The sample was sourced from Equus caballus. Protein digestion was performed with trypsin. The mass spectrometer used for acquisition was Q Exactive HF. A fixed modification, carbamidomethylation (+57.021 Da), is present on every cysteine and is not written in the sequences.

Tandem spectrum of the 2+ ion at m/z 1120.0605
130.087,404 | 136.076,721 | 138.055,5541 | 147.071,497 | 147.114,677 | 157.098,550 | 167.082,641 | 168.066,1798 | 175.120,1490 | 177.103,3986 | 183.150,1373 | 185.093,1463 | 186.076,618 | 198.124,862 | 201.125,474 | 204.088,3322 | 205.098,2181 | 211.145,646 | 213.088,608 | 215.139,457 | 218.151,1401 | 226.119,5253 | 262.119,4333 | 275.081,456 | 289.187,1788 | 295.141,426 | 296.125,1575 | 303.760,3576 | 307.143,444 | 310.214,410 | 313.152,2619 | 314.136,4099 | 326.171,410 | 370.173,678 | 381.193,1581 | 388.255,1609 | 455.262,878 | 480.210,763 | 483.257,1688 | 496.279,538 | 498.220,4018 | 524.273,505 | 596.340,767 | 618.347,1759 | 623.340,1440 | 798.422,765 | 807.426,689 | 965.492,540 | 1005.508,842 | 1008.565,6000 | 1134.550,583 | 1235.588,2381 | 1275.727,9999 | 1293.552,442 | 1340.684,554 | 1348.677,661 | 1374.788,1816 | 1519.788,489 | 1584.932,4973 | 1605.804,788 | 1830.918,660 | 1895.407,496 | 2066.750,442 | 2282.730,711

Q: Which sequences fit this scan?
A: GFGFPQSGLITENCITEVAAK
Estimated probability: 99%

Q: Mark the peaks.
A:
130.087 → y1-17
147.114 → y1
177.103 → a2
201.125 → y2-17
205.098 → b2
218.151 → y2
262.119 → b3
289.187 → y3
295.141 → PQS-18 internal
313.152 → PQS internal
370.173 → PQSG internal
388.255 → y4
483.257 → PQSGL internal
596.340 → PQSGLI internal
618.347 → y6
1005.508 → y9
1134.550 → y10
1235.588 → y11
1605.804 → y15
1830.918 → y17

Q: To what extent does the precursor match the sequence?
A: Compared with the calculated m/z (1120.0568), the error amounts to +3.3 ppm.

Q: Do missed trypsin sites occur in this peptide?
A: There are none.

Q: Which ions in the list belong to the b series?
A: b2 and b3.

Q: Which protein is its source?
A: Aldehyde oxidase 1 (LOC100146833, F7CE68), residues 980 to 1000 (other genes whose proteins hold it: 5).